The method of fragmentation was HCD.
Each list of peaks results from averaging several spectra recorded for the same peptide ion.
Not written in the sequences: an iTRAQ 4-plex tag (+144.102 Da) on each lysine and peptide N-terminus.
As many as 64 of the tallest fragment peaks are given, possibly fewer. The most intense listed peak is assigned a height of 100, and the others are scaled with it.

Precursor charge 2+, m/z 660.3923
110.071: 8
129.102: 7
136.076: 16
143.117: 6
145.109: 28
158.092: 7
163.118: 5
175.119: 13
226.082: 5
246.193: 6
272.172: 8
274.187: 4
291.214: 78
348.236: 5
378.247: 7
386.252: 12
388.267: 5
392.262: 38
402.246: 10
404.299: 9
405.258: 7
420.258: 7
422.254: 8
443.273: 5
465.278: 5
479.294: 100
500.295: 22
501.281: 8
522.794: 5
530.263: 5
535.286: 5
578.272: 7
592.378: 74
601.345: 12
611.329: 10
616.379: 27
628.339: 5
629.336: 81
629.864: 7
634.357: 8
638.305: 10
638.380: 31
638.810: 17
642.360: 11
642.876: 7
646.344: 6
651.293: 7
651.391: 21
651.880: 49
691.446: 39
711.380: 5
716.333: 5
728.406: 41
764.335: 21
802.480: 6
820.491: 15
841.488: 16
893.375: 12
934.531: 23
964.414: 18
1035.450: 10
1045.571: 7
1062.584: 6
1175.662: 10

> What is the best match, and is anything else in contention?
LQNEVISTK (prob. 0.99)

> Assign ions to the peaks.
mz,ion
145.109,cleaved tag
274.187,y_1-NH3
291.214,y_1
386.252,b_2
392.262,y_2
479.294,y_3
500.295,b_3
522.794,y_8-H2O^2
592.378,y_4
601.345,a_4
611.329,b_4-H2O
629.336,b_4
651.391,parent-H2O^2
651.880,parent-NH3^2
691.446,y_5
711.380,b_5-NH3
728.406,b_5
802.480,y_6-H2O
820.491,y_6
841.488,b_6
934.531,y_7
1045.571,y_8-NH3
1062.584,y_8

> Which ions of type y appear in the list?
y1, y2, y3, y4, y5, y6, y7 and y8.

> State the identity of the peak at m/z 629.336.
m/z 629.336 represents b_4, namely the first 4 residues (LQNE), charge 1+.